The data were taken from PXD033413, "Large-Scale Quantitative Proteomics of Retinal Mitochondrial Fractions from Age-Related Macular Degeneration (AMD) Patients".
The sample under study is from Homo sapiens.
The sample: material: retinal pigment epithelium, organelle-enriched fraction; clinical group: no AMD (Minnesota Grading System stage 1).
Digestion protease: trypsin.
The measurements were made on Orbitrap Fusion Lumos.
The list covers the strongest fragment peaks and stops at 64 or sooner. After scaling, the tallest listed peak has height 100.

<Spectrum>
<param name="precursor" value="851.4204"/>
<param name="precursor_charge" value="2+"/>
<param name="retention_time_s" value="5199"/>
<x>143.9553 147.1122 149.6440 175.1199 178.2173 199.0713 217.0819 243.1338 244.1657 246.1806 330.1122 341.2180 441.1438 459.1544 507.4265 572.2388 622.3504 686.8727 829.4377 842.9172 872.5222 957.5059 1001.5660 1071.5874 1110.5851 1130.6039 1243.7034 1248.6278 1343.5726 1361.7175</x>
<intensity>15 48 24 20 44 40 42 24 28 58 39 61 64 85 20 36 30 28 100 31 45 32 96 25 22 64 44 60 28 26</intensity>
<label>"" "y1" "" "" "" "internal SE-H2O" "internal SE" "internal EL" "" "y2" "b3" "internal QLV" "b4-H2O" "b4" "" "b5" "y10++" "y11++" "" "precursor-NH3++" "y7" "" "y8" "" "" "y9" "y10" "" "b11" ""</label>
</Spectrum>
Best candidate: C[+39.9949]VSELEEEKQQLVK
Match probability: 70%
Not ruled out: nothing close
Neutral mass: 1700.826 Da